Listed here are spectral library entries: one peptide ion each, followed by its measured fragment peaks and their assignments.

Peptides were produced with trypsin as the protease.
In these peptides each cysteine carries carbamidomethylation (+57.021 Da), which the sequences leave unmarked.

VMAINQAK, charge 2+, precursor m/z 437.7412
86.0962 3 L/I immonium
104.0501 4 M immonium
129.0966 4
143.1159 3
147.1051 3
155.1146 22
175.0911 3 int. MA-CO
203.0842 9 int. MA
203.1164 54 a2
205.0960 3
214.0983 3
215.1360 3
216.1347 4
218.1412 6 y2
226.0752 4
231.1057 31 b2
232.1150 5
234.1402 9
243.1093 7 int. NQ
276.1580 3
291.1596 9
297.1200 3
299.1642 5 int. AIN
302.1467 11 b3
314.1295 4
329.1809 8 y3-NH3
385.1854 4
388.2071 6 y7^2
420.2356 7
427.2152 4
443.2076 5
443.2284 6 y4-NH3
460.2473 20 y4
464.2214 4
498.2723 5
573.3359 20 y5
644.3681 100 y6
646.3576 5
775.3984 19 y7
776.4164 9
Confidence in the match: confident, 99%